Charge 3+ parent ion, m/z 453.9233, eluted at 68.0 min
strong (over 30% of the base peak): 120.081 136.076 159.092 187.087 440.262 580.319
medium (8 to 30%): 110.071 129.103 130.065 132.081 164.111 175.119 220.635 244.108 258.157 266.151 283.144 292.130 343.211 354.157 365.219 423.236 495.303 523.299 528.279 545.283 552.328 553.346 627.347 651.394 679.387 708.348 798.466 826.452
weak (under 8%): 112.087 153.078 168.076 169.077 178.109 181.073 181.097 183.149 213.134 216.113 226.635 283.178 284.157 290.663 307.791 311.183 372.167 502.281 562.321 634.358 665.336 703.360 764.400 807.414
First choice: (+43.01)-HPPAVYVLPPAR
Certainty: leaning, 80%
Runners-up: something unlisted, doubtful, 20%
Precursor neutral mass: 1358.748 Da
Annotation: 110.071 -> imm. H | 112.087 -> imm. R-NH3 | 136.076 -> imm. Y | 153.078 -> a1 | 175.119 -> y1 | 181.073 -> b1 | 220.635 -> y4²⁺ | 266.151 -> int. PPA | 343.211 -> y3 | 365.219 -> int. PPAV | 423.236 -> y4-NH3 | 440.262 -> y4 | 528.279 -> int. PPAVY | 545.283 -> b5 | 553.346 -> y5 | 627.347 -> int. PPAVYV | 708.348 -> b6 | 807.414 -> b7

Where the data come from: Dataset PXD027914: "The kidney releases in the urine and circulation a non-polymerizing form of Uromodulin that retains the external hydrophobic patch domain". Sample from Homo sapiens. Experimental condition: material: urine; method: Orbitrap Exploris 480, FAIMS 3 compensation voltages, 180 min gradient. Digestion was done with trypsin. Fragmentation used: HCD.